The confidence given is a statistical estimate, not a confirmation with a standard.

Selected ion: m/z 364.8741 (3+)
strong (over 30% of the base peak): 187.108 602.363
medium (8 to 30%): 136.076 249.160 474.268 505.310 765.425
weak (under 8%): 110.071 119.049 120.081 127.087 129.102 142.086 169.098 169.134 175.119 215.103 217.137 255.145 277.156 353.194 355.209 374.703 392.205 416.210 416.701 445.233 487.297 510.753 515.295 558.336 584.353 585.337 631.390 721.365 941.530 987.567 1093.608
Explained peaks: 505.310 [y4], 602.363 [y5 +P], 765.425 [y6 +Y], 215.103 [b2 +DV], 129.102 [y1-H2O], 487.297 [y4-H2O], 584.353 [y5-H2O], 585.337 [y5-NH3], 374.703 [y6-NH3²⁺], 187.108 [a2], 249.160 [int IY-CO], 277.156 [int IY], 355.209 [int PTR], 136.076 [Imm-Y]
Suggested sequence: DVIYPTRTK (high)
Modified residues: none | Formula: C49H81N13O15 | Monoisotopic mass: 1091.5975 Da | Matched intensity: 82% | Bond coverage: 4 of 8 | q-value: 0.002 | Species: Homo sapiens | Measured neutral mass: 1091.600 Da | Residues whose order the peaks leave open: D1-V2, T6-K9

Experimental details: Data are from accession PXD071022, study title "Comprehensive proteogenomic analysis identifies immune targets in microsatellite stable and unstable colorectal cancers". This sample is of Homo sapiens origin. The peptides were measured without protease digestion. Recorded on Orbitrap Ascend.